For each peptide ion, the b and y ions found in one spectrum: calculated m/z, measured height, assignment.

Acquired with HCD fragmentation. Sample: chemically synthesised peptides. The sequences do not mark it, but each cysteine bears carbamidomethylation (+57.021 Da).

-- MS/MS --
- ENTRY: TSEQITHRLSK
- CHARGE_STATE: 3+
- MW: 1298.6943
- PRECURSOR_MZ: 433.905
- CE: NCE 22
# Peak m/z	I	Ion
189.09	20.8	b2
371.22	6.2	y6 2+
427.76	6.2	y7 2+
491.79	16.7	y8 2+
556.31	100.0	y9 2+
599.83	81.2	y10 2+

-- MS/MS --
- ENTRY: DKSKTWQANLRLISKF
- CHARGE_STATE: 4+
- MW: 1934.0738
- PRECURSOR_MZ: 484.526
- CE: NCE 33
# Peak m/z	I	Ion
166.09	100.0	y1
244.13	15.0	b2
280.66	2.0	b5 2+
294.18	12.0	y2
331.16	6.0	b3
373.70	5.0	b6 2+
381.21	11.0	y3
437.72	2.0	b7 2+
438.79	1.0	y7 2+
443.57	4.0	b11 3+
459.26	8.0	b4
481.27	6.0	b12 3+
494.30	2.0	y4
495.81	6.0	y8 2+
518.96	3.0	b13 3+
531.33	23.0	y9 2+
535.65	4.0	y13 3+
547.97	5.0	b14 3+
560.30	3.0	b5
564.66	26.0	y14 3+
590.67	7.0	b15 3+
595.36	12.0	y10 2+
664.86	3.0	b11 2+
688.40	8.0	y11 2+
721.40	6.0	b12 2+
738.92	13.0	y12 2+
777.94	5.0	b13 2+
821.46	5.0	b14 2+
990.61	2.0	y8
1061.65	2.0	y9

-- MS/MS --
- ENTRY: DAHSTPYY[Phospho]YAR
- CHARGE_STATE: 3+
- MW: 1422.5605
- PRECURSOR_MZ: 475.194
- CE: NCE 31
# Peak m/z	I	Ion
175.12	17.0	y1
205.11	4.0	y3 2+
246.16	23.0	y2
305.14	6.0	b6 2+
324.13	15.0	b3
408.16	2.0	y5 2+
409.22	41.0	y3
411.16	7.0	b4
456.69	30.0	y6 2+
512.21	30.0	b5
609.26	4.0	b6
652.25	100.0	y4
772.33	9.0	b7
815.31	36.0	y5
912.37	4.0	y6
1015.36	2.0	b8

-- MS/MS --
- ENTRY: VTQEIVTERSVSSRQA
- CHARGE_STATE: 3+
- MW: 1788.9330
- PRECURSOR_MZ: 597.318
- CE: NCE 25
# Peak m/z	I	Ion
201.12	49.0	b2
329.18	5.0	b3
445.74	6.0	y8 2+
458.22	17.0	b4
461.25	1.0	y4
510.27	9.0	y9 2+
528.79	2.0	b9 2+
548.28	14.0	y5
560.79	52.0	y10 2+
571.31	8.0	b5
572.30	4.0	b10 2+
610.32	75.0	y11 2+
647.35	1.0	y6
666.87	52.0	y12 2+
670.38	2.0	b6
731.39	82.0	y13 2+
734.38	2.0	y7
786.92	12.0	b14 2+
795.42	100.0	y14 2+
845.94	34.0	y15 2+
850.95	4.0	b15 2+

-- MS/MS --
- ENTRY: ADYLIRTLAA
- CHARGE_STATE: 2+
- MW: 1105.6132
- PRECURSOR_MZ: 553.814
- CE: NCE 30
# Peak m/z	I	Ion
161.09	34.0	y2
187.07	22.0	b2
350.13	49.0	b3
366.71	2.0	b6 2+
460.78	2.0	y8 2+
463.22	12.0	b4
473.77	1.0	b8 2+
531.32	42.0	y5
576.30	2.0	b5
644.41	100.0	y6
732.40	7.0	b6
757.49	58.0	y7
833.45	19.0	b7
920.56	31.0	y8
946.54	29.0	b8
1017.57	6.0	b9
1035.58	5.0	y9

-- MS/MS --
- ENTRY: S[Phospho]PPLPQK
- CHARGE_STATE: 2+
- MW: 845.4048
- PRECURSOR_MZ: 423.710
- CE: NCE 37
# Peak m/z	I	Ion
147.11	9.0	y1
275.17	7.0	y2
291.68	2.0	y5 2+
340.21	5.0	y6 2+
372.22	100.0	y3
485.31	14.0	y4
582.36	25.0	y5
679.41	1.0	y6

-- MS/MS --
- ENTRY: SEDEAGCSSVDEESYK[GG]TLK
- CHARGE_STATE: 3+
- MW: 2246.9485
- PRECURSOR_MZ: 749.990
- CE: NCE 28
# Peak m/z	I	Ion
147.11	9.0	y1
217.08	45.0	b2
260.20	5.0	y2
332.11	26.0	b3
361.24	18.0	y3
427.24	2.0	y6 2+
461.15	14.0	b4
532.19	7.0	b5
589.21	2.0	b6
603.38	11.0	y4
613.80	4.0	y9 2+
663.33	6.0	y10 2+
706.85	6.0	y11 2+
750.36	100.0	y12 2+
766.45	11.0	y5
830.38	11.0	y13 2+
853.48	27.0	y6
858.89	31.0	y14 2+
894.41	26.0	y15 2+
958.93	10.0	y16 2+
982.52	21.0	y7
1016.44	32.0	y17 2+
1111.56	15.0	y8
1226.59	49.0	y9
1325.66	13.0	y10
1412.69	9.0	y11
1499.72	11.0	y12

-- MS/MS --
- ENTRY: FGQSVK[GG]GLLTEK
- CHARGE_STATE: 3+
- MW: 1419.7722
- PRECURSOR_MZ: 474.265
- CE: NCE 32
# Peak m/z	I	Ion
147.11	30.0	y1
205.10	17.0	b2
276.16	15.0	y2
333.16	19.0	b3
377.20	43.0	y3
420.19	12.0	b4
451.77	21.0	y7 2+
490.29	40.0	y4
519.26	4.0	b5
544.82	6.0	y9 2+
573.32	3.0	b10 2+
603.37	13.0	y5
608.85	4.0	y10 2+
637.36	3.0	y11 2+
660.39	100.0	y6
818.42	3.0	b7
902.53	21.0	y7
931.50	2.0	b8
1001.60	4.0	y8
1088.63	13.0	y9

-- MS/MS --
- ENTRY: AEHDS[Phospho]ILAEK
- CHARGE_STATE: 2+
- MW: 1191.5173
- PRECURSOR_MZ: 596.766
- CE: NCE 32
# Peak m/z	I	Ion
147.11	62.0	y1
201.09	13.0	b2
276.16	32.0	y2
338.15	28.0	b3
347.19	53.0	y3
453.17	15.0	b4
460.28	23.0	y4
496.73	100.0	y8 2+
561.25	8.0	y9 2+
573.36	9.0	y5
620.17	6.0	b5
733.26	10.0	b6
740.36	7.0	y6
846.34	28.0	b7
855.39	11.0	y7
917.38	16.0	b8
992.44	11.0	y8
1046.42	6.0	b9

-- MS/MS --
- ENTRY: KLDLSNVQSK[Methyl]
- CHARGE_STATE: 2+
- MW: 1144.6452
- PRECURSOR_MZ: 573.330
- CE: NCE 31
# Peak m/z	I	Ion
161.13	5.0	y1
242.19	10.0	b2
248.16	9.0	y2
357.21	12.0	b3
376.22	11.0	y3
470.30	5.0	b4
475.29	5.0	y4
589.33	10.0	y5
671.37	1.0	b6
676.36	38.0	y6
770.44	2.0	b7
789.45	34.0	y7
898.50	2.0	b8
904.47	100.0	y8
1017.56	64.0	y9